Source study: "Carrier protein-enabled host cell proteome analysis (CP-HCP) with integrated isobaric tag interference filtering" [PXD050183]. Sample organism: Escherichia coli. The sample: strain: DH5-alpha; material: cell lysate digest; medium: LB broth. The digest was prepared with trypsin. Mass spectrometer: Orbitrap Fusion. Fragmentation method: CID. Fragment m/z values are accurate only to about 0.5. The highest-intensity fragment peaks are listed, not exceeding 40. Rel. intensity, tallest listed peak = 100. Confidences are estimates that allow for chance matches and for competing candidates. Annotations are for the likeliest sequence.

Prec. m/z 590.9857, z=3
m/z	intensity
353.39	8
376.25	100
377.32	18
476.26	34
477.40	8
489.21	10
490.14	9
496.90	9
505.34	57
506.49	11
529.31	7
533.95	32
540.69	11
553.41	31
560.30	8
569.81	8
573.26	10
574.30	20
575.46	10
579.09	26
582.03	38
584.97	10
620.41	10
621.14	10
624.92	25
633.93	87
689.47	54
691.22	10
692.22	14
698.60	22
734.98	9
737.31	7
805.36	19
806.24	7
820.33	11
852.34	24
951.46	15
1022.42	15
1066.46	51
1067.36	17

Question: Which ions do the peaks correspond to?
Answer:
y1 +K(+229.16): 376.25
y2 +E: 505.34
y4++ +LS: 353.39
y5 +D: 820.33
y9++: 692.22
b3 +(+229.16)-TGW: 574.30
b4 +Y: 737.31
b5 +D: 852.34
b6 +V: 951.46
b6++: 476.26
b7 +D: 1066.46
b7++: 533.95
b9++ +LS: 633.93
b10++ +E: 698.60
b9-H2O++: 624.92
b10-H2O++: 689.47
precursor-H2O+++: 584.97
y1 isotope: 377.32
y2 isotope: 506.49
b7 isotope: 1067.36

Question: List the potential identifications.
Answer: (+229.16)-TGWYDVDLSEK(+229.16) (0.99)

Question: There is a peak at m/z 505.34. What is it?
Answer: At m/z 505.34 the ion is y2, which denotes the last 2 residues (EK), charge 1+.